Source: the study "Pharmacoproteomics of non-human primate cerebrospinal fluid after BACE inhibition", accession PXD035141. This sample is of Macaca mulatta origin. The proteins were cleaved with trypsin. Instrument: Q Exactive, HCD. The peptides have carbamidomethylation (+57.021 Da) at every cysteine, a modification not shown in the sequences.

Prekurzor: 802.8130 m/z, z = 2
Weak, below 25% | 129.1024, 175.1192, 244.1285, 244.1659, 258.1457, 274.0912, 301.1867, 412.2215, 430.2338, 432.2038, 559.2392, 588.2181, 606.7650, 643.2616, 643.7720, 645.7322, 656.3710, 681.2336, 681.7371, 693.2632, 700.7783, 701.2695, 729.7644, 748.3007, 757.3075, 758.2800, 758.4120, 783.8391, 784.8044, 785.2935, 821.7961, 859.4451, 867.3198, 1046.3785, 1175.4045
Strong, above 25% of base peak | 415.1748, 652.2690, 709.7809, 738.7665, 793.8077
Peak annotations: y(1)-H2O = 129.1024; internal DK = 244.1285; y(2) = 244.1659; internal KE = 258.1457; y(3) = 301.1867; y(4)-H2O = 412.2215; y(4) = 430.2338; b(5) = 559.2392; y(10)++ = 588.2181; y(11)-H2O++ = 643.2616; y(11)++ = 652.2690; b(12)++ = 681.2336; b(12)++ isotope = 681.7371; y(12)-H2O++ = 700.7783; y(12)-NH3++ = 701.2695; y(12)++ = 709.7809; b(13)++ = 729.7644; y(13)-H2O++ = 758.2800; precursor-H2O++ = 793.8077; y(9) = 1046.3785; b(10) = 1175.4045
Matches:
- ADDKEACFAEEGPK and a calcium ion in place of two protons (+37.947 Da), position not fixed by the fragments	high